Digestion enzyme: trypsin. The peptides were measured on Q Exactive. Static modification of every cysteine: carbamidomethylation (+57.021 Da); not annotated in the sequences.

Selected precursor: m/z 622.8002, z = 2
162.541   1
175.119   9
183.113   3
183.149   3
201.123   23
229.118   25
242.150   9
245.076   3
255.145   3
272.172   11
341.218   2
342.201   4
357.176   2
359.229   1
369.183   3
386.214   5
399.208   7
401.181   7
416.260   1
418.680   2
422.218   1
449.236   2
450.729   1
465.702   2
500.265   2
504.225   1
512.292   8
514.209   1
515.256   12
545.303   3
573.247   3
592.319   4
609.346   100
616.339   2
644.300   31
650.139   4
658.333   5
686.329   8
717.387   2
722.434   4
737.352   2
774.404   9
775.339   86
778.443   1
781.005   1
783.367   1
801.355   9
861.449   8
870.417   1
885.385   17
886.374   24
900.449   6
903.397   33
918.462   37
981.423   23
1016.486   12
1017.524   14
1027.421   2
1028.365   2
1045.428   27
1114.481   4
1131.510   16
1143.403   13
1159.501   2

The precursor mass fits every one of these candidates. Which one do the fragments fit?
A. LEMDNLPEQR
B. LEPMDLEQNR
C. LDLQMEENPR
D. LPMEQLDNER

Option C, LDLQMEENPR. Count the b and y ions that match: 2 for A, 2 for B, 11 for C and 2 for D.

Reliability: 99%
Peaks accounted for: {"175.119": "y1+", "201.123": "a2+", "229.118": "b2+", "242.150": "int(LQ)", "255.145": "y2-NH3+", "272.172": "y2+", "342.201": "b3+", "357.176": "int(DLQ)", "369.183": "y3-NH3+", "386.214": "y3+", "515.256": "y4+", "644.300": "y5+", "775.339": "y6+", "885.385": "y7-H2O+", "886.374": "y7-NH3+", "903.397": "y7+", "1016.486": "y8+", "1114.481": "y9-NH3+", "1131.510": "y9+"}
Further peaks fit a co-eluting peptide: DIVGSGTAELQR, 2+, precursor 623.33. Ions: y3+ 416.260, y4+ 545.303, y5+ 616.339, y6+ 717.387, y9+ 918.462